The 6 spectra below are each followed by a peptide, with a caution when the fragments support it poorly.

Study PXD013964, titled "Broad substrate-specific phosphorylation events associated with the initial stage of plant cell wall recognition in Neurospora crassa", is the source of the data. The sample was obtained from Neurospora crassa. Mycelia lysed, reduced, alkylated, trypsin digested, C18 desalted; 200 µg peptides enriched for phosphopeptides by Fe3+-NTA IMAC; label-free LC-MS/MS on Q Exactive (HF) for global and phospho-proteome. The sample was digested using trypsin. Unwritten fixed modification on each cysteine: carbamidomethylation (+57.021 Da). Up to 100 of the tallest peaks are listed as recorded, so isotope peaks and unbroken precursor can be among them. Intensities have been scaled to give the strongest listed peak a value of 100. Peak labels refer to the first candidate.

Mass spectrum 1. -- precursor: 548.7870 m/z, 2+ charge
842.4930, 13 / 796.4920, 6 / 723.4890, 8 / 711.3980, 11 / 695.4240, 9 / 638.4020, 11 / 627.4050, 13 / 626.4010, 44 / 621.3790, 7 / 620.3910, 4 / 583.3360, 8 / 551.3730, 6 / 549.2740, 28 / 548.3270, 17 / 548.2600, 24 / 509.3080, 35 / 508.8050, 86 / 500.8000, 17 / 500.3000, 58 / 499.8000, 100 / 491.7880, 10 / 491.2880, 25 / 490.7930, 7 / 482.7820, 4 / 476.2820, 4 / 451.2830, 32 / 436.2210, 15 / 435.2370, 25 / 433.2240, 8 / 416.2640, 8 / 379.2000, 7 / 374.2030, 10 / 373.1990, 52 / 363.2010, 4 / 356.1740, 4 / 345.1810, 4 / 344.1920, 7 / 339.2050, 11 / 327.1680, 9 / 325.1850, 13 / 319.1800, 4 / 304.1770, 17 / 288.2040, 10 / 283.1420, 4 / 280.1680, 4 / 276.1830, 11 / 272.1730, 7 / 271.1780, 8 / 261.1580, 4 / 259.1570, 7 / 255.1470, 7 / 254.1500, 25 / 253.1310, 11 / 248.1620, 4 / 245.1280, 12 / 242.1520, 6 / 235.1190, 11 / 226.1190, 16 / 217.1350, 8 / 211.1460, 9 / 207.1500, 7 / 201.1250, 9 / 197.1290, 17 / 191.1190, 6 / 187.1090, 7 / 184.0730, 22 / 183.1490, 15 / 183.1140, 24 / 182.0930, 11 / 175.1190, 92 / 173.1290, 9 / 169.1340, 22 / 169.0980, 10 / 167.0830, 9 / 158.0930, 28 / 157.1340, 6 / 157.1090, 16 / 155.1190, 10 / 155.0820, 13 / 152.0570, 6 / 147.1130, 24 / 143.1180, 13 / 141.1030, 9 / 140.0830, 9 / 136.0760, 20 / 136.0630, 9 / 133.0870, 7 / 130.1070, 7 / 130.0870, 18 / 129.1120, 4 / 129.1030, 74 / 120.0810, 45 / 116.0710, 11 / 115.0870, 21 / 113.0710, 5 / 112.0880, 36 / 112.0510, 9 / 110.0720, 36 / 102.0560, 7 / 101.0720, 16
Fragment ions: {"175.1190": "y1", "288.2040": "y2", "416.2640": "y3", "626.4010": "y5", "304.1770": "b2", "157.1090": "y1-18", "158.0930": "y1-17", "271.1780": "y2-17", "695.4240": "y6-98", "842.4930": "y7-98", "373.1990": "b3-98", "583.3360": "b5-98", "711.3980": "b6-98", "129.1120": "a1", "276.1830": "a2", "499.8000": "parent-98^2", "339.2050": "internal PIQ", "101.0720": "imm. Q", "112.0880": "imm. R-17", "120.0810": "imm. F", "374.2030": "b3-98+i", "500.3000": "parent-98^2+i", "500.8000": "parent-98^2+2i", "627.4050": "y5+i"}
Leading candidate: RFS[+79.9663]PIQIR
Confidence: almost certain
PTMs: phosphorylation on S3
Backbone bonds with an ion: 5 of 7
Observed mass: 1095.559 Da

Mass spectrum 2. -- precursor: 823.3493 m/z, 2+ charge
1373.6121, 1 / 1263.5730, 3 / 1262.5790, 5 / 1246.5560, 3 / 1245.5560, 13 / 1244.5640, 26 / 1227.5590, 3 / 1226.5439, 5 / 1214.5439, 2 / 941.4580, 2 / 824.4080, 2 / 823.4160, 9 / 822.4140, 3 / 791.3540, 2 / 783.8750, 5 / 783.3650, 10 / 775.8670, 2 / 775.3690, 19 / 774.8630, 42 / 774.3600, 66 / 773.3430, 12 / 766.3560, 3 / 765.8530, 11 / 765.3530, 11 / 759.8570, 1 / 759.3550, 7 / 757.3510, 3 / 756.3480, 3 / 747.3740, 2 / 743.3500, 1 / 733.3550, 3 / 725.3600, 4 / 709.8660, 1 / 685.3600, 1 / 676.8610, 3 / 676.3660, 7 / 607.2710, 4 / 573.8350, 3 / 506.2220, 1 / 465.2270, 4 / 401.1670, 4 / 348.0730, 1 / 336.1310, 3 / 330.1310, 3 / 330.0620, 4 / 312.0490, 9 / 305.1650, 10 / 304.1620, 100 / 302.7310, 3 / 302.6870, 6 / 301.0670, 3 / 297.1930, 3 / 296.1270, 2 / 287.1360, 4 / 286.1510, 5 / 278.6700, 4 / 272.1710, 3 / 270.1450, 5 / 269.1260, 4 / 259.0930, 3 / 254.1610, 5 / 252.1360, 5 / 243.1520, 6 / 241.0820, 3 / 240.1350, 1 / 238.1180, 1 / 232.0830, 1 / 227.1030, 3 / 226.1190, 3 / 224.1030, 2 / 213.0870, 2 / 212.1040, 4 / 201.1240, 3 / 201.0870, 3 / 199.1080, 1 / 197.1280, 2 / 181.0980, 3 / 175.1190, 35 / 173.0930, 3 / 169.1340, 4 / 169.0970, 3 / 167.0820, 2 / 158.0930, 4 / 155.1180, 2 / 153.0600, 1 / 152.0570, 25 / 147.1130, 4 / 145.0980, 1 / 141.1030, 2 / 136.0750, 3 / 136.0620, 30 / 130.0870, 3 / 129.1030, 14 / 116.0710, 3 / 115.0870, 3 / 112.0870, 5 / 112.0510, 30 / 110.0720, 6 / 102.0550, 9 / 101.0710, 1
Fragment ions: {"175.1190": "y1", "304.1620": "y2", "506.2220": "y4", "607.2710": "y5", "201.1240": "b2", "158.0930": "y1-17", "286.1510": "y2-18", "287.1360": "y2-17", "773.3430": "y7-98", "465.2270": "y8-98^2", "270.1450": "b3-18", "941.4580": "b9-98", "1244.5640": "b12-98", "1373.6121": "b13-98", "774.3600": "parent-98^2", "173.0930": "internal AE-28", "201.0870": "internal AE", "254.1610": "internal RP", "102.0550": "imm. E", "112.0870": "imm. R-17", "305.1650": "y2+i", "774.8630": "parent-98^2+i", "775.3690": "parent-98^2+2i", "775.8670": "parent-98^2+3i"}
Leading candidate: LSSMAERPS[+79.9663]TSDER
Confidence: highly likely
PTMs: phosphorylation on S9
Backbone bonds with an ion: 5 of 13
Observed mass: 1644.684 Da

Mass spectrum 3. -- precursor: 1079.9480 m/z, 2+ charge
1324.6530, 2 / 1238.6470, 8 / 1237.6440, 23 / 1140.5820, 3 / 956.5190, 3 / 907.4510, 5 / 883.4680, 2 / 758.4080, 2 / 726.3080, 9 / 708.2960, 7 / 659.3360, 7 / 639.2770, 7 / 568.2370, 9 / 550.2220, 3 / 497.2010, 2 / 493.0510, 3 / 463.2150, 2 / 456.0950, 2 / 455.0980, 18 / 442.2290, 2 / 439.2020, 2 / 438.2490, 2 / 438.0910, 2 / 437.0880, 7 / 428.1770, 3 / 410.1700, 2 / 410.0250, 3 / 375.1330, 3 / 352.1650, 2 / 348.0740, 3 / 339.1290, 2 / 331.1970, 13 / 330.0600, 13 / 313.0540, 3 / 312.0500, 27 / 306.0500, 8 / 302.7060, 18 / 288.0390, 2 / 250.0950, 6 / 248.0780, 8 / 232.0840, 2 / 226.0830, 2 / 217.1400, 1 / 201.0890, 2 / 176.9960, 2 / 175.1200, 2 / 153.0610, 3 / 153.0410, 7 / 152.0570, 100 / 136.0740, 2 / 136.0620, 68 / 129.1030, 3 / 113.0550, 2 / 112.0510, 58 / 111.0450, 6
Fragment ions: {"331.1970": "y3", "659.3360": "y6", "758.4080": "y7", "956.5190": "y9", "1140.5820": "y11", "1237.6440": "y12", "201.0890": "b2", "129.1030": "y1-18", "442.2290": "y4-18", "428.1770": "b5-98", "1238.6470": "y12+i"}
Leading candidate: AES[+79.9663]SASAAS[+79.9663]PPSPTVAQEPSK
Confidence: less likely
Next best: AESS[+79.9663]ASAAS[+79.9663]PPSPTVAQEPSK (less likely); AESSAS[+79.9663]AAS[+79.9663]PPSPTVAQEPSK (less likely)
Observed mass: 2157.881 Da

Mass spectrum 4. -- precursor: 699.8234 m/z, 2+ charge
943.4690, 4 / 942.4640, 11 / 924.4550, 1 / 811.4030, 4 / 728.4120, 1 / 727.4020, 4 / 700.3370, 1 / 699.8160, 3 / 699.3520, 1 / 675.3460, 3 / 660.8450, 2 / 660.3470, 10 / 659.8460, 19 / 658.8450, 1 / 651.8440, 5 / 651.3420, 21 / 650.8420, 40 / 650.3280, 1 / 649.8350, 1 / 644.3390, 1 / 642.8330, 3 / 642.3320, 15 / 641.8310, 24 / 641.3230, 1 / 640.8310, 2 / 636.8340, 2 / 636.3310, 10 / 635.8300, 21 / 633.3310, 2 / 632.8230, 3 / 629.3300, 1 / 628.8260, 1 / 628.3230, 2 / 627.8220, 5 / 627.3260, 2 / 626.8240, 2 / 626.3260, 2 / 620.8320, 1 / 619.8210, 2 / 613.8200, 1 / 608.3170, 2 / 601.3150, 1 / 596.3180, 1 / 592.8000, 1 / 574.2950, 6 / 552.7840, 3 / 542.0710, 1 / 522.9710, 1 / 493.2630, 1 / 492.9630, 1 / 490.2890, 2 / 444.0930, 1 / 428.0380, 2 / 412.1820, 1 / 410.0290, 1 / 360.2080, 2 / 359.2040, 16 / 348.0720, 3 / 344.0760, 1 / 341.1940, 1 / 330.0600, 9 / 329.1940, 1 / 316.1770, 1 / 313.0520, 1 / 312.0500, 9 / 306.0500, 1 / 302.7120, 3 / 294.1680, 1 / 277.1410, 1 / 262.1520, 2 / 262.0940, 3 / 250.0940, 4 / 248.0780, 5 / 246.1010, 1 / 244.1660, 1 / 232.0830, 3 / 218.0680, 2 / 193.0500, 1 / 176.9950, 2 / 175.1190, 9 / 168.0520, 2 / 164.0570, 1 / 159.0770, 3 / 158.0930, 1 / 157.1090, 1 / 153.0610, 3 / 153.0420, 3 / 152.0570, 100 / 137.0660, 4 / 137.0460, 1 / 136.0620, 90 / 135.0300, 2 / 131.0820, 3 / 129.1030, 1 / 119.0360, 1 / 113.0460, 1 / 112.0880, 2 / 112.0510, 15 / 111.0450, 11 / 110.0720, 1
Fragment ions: {"175.1190": "y1", "262.1520": "y2", "359.2040": "y3", "159.0770": "b2", "675.3460": "b7", "157.1090": "y1-18", "158.0930": "y1-17", "341.1940": "y3-18", "626.3260": "y6-98", "942.4640": "b10-98", "131.0820": "a2", "650.8420": "parent-98^2", "112.0880": "imm. R-17", "360.2080": "y3+i", "651.3420": "parent-98^2+i", "651.8440": "parent-98^2+2i", "943.4690": "b10-98+i"}
Leading candidate: SASTTARPST[+79.9663]PSR
Confidence: more likely than not
Next best: SASTTARPS[+79.9663]TPSR (less likely)
Observed mass: 1397.632 Da

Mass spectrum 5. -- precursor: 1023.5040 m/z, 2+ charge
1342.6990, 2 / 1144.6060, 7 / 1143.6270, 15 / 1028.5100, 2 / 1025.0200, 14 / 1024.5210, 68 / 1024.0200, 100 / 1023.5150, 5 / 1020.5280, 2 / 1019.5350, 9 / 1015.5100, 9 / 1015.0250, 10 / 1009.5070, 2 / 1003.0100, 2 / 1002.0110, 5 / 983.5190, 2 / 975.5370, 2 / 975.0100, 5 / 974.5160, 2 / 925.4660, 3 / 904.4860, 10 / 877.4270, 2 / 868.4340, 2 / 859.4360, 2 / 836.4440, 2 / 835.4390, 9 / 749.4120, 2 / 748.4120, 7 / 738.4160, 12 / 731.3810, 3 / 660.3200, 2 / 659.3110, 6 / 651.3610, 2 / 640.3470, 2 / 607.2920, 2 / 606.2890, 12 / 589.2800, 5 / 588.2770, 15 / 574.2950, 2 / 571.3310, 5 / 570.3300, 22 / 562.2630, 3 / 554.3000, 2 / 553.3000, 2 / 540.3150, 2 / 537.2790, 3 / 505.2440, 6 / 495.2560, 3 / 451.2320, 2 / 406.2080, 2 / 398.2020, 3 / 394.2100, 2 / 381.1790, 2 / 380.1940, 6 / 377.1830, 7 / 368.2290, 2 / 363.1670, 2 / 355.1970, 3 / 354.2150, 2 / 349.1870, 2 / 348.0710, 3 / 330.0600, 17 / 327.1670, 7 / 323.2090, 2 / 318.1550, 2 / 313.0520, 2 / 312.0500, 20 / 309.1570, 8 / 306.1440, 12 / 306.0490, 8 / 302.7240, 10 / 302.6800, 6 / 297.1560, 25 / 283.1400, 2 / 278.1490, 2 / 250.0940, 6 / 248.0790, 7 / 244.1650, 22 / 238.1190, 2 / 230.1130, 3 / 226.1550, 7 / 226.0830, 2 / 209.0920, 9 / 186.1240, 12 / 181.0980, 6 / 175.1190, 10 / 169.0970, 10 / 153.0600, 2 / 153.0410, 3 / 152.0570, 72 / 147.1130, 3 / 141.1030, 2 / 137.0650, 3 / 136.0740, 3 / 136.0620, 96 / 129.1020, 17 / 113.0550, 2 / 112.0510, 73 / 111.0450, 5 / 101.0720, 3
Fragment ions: {"147.1130": "y1", "244.1650": "y2", "570.3300": "y5", "738.4160": "y7", "209.0920": "b2", "306.1440": "b3", "377.1830": "b4", "505.2440": "b5", "606.2890": "b6", "129.1020": "y1-18", "226.1550": "y2-18", "354.2150": "y3-18", "355.1970": "y3-17", "553.3000": "y5-17", "904.4860": "y9-98", "975.5370": "y10-98", "1143.6270": "y12-98", "588.2770": "b6-18", "659.3110": "b7-18", "181.0980": "a2", "278.1490": "a3", "349.1870": "a4", "974.5160": "parent-98^2", "297.1560": "internal PAQ", "309.1570": "internal PTQ-18", "327.1670": "internal PTQ", "368.2290": "internal AKPA", "394.2100": "internal PPAQ", "398.2020": "internal PAQT", "495.2560": "internal PPAQT", "101.0720": "imm. Q", "571.3310": "y5+i", "589.2800": "b6-18+i", "607.2920": "b6+i", "660.3200": "b7-18+i"}
Leading candidate: [-17.0265]-QPPAQTAKPAAPS[+79.9663]PAPTQPK
Confidence: almost certain
PTMs: cyclisation to pyroglutamate on the N-terminus and phosphorylation on S13
Backbone bonds with an ion: 9 of 19
Observed mass: 2044.993 Da

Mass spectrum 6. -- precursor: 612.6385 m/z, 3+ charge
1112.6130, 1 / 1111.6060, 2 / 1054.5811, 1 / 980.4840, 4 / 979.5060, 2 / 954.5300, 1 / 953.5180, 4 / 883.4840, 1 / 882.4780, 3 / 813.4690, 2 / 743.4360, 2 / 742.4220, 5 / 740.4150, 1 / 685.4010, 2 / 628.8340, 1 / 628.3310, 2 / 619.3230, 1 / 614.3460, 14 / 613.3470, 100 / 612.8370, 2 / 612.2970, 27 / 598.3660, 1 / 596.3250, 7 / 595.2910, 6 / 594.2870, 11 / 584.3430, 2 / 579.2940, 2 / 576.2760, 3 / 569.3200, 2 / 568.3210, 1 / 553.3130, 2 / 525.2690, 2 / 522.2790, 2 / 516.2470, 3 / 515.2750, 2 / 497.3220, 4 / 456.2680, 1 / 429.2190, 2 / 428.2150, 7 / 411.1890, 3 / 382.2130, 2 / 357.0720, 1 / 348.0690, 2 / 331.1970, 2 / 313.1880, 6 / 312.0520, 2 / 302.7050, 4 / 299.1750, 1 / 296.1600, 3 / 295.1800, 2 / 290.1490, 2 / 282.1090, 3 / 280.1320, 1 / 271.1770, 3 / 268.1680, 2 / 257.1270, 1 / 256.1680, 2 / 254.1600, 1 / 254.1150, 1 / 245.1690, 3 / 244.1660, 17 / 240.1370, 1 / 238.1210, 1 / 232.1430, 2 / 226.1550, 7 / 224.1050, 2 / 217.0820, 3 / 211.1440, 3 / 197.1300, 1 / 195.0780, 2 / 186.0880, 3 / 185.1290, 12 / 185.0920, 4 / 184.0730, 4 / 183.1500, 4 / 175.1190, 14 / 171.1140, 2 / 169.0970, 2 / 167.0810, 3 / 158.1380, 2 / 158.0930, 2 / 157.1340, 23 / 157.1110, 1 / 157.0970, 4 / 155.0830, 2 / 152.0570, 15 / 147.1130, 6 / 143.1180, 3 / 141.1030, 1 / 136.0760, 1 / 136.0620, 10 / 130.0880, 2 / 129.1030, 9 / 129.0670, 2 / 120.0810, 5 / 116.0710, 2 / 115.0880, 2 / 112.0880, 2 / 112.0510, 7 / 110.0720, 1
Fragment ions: {"147.1130": "y1", "244.1660": "y2", "497.3220": "y4", "598.3660": "y5", "685.4010": "y6", "742.4220": "y7", "185.1290": "b2", "256.1680": "b3", "313.1880": "b4", "129.1030": "y1-18", "130.0880": "y1-17", "226.1550": "y2-18", "882.4780": "y9-98", "953.5180": "y10-98", "628.3310": "y14-98^2", "295.1800": "b4-18", "157.1340": "a2", "186.0880": "internal AGG", "299.1750": "internal LAGG", "112.0880": "imm. R-17", "158.1380": "a2+i", "245.1690": "y2+i", "628.8340": "y14-98^2+i", "883.4840": "y9-98+i"}
Leading candidate: ALAGGLGSGTAS[+79.9663]AGSTPRPK
Confidence: almost certain
PTMs: phosphorylation on S12
Backbone bonds with an ion: 9 of 19
Observed mass: 1834.894 Da